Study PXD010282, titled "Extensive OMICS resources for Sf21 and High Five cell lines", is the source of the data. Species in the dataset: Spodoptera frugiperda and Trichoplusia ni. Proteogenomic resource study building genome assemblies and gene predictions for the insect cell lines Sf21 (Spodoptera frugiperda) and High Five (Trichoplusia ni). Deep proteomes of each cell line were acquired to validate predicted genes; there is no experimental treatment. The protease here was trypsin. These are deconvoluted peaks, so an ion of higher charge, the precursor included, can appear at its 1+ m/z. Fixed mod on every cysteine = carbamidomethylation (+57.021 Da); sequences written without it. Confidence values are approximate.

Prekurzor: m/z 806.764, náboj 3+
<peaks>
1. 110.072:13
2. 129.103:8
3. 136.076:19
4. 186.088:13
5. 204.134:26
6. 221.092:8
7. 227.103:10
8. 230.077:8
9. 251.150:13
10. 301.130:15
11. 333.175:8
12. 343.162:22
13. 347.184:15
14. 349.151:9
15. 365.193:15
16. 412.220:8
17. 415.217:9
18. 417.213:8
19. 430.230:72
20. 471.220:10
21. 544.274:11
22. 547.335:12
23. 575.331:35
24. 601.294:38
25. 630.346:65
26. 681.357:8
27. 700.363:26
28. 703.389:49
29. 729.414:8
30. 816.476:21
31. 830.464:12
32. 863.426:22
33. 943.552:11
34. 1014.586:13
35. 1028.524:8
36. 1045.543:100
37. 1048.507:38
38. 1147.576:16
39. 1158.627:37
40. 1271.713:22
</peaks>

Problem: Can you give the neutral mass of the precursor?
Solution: 2417.270 Da, where the mass equals 3 times (m/z − 1.00728).

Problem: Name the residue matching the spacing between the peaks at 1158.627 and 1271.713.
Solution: The residue mass of leucine or isoleucine (L/I) is 113.084, which matches the gap of 113.086.

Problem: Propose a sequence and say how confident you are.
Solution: HINPIQLNDILVGQYVGNPEGK
Match confidence: secure

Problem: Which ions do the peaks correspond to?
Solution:
110.072 → immonium H
129.103 → y1-H2O
136.076 → immonium Y
186.088 → int GQ
204.134 → y2
227.103 → int PE
230.077 → int ND
251.150 → b2
333.175 → y3
343.162 → int LND
347.184 → b3-H2O
349.151 → int GQY
365.193 → b3
412.220 → y4-H2O
430.230 → y4
471.220 → int QLND
544.274 → y5
547.335 → a5
575.331 → b5
601.294 → y6
681.357 → int PIQLND
700.363 → y7
703.389 → b6
816.476 → b7
863.426 → y8
1028.524 → b9-NH3
1045.543 → b9
1048.507 → y10
1147.576 → y11
1158.627 → b10
1271.713 → b11

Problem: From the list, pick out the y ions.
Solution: y2, y3, y4, y5, y6, y7, y8, y10 and y11.

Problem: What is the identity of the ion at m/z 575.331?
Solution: m/z 575.331 is assigned as b5, that is, the first 5 residues (HINPI), charge 1+.

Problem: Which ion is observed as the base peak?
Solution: m/z 1045.543: b9, the first 9 residues (HINPIQLND), charge 1+.